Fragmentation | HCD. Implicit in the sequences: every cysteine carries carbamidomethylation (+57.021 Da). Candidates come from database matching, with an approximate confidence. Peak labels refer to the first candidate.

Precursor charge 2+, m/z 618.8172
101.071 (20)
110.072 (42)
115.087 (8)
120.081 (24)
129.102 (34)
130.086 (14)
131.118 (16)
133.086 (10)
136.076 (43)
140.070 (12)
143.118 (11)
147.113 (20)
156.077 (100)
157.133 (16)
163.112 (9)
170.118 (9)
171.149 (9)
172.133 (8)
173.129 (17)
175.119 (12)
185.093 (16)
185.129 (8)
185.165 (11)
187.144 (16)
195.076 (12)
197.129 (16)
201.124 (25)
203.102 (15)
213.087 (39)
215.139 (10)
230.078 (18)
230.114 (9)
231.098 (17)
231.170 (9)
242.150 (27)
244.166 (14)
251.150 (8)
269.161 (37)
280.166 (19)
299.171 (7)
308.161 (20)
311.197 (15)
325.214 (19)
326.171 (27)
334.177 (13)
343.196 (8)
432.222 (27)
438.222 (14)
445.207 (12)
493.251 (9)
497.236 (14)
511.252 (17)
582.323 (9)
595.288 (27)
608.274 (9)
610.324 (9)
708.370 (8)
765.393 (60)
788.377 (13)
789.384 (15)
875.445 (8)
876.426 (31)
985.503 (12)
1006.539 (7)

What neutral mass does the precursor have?
Computed: 1235.620 Da. Method: (m/z − 1.00728) × 2.

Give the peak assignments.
{"156.077": "y(1)", "765.393": "y(6)", "136.076": "Imm-Y", "110.072": "Imm-H", "213.087": "b(2)-H2O", "269.161": "y(2)", "876.426": "y(7)-NH3", "326.171": "b(3)-H2O", "595.288": "y(4)", "432.222": "y(3)", "242.150": "int LQ", "101.071": "Imm-Q", "511.252": "b(5)-H2O", "231.098": "b(2)", "197.129": "int TL-H2O", "187.144": "int TL-CO", "203.102": "a(2)", "497.236": "int GLYY", "334.177": "int GLY", "788.377": "b(7)-NH3", "215.139": "int TL", "343.196": "int TLQ", "251.150": "y(2)-H2O", "708.370": "y(5)", "1006.539": "y(8)", "299.171": "int LQG"}

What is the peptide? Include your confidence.
ETLQGLYYLH, 0.99

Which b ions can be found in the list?
b2.

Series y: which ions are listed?
y1, y2, y3, y4, y5, y6 and y8.

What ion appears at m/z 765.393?
The ion at m/z 765.393 is y(6), corresponding to the last 6 residues (GLYYLH), charge 1+.

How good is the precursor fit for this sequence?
+1.0 ppm, based on a calculated m/z of 618.8166.